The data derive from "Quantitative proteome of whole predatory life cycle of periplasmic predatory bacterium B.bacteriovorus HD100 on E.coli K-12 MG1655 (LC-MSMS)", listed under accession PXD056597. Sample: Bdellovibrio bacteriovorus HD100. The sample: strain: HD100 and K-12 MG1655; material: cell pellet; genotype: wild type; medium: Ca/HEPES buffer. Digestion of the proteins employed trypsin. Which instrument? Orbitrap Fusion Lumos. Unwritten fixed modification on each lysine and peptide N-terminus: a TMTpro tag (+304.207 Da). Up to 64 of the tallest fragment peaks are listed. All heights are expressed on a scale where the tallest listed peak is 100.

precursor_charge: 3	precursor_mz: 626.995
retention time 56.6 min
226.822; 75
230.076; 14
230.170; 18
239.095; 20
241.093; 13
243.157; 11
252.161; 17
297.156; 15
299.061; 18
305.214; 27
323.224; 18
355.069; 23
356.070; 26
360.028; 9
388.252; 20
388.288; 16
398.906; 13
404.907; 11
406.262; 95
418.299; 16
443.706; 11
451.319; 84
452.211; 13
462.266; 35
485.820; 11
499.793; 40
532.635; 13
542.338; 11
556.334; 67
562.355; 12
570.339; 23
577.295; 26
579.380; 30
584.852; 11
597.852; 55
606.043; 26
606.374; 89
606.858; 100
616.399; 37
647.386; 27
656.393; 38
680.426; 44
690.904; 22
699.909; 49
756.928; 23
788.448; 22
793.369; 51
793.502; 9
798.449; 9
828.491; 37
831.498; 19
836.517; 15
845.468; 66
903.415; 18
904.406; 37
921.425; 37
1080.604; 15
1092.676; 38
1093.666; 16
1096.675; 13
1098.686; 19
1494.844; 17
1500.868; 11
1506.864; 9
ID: TPIGDGLQTDDSSIR
Certainty: secure, 99%
PTMs: only the fixed ones | Monoisotopic mass: 1877.9655 Da | Cleavages seen: 8 of 14 | Protein: Outer membrane protein beta-barrel domain-containing protein (Bd0756, Q6MPT5) | Taxon: Bdellovibrio bacteriovorus | Neutral mass: 1877.963 Da | Order not shown by the fragments: P2-I3, G4-D5, T9-D10, S12-R15
Explained peaks:
ion	m/z
y4	462.266
y5	577.295
y7	793.369
y8	921.425
b1	406.262
b3	616.399
b5	788.448
b6	845.468
y8-H2O	903.415
y8-NH3	904.406
y8-H2O++	452.211
int. GDG	230.076
cleaved tag	305.214